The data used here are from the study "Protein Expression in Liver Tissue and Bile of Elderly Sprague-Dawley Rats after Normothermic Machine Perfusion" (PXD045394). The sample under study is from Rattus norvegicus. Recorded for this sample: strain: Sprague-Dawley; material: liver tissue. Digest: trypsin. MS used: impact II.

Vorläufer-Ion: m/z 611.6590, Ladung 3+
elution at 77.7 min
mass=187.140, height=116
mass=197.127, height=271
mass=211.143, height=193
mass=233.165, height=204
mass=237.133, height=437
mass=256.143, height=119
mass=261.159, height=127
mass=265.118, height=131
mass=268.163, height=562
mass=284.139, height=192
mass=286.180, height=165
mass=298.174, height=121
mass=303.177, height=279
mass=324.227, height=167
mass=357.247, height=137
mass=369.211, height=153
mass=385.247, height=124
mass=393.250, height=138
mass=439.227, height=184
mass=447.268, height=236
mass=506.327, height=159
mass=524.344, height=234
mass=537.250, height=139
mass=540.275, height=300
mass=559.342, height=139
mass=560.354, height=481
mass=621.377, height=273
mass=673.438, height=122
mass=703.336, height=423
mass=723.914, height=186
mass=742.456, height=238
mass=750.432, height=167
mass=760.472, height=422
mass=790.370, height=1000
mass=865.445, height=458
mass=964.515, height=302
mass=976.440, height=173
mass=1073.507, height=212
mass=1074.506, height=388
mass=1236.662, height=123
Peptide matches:
1. HVPLLLSPWSYTTYR 99%
Chemical formula: C88H129N21O22
Calculated mass: 1831.9621 Da
Neutral mass: 1831.955 Da
Cleavage: one end was not made by the enzyme
Residues the ladder does not order: H1-V2, P3-L4, T13-R15
Annotated peaks:
- y3+, 439.227
- y4+, 540.275
- y5+, 703.336
- y6+, 790.370
- y7+, 976.440
- y8+, 1073.507
- y8++, 537.250
- b2+, 237.133
- b4+, 447.268
- b5+, 560.354
- b6+, 673.438
- b7+, 760.472
- b7-H2O+, 742.456
- int VP, 197.127
- int PL, 211.143
- int PW-CO, 256.143
- int YT, 265.118
- int PW, 284.139
- int LSP, 298.174
- int PLL, 324.227
- int PLLLS, 524.344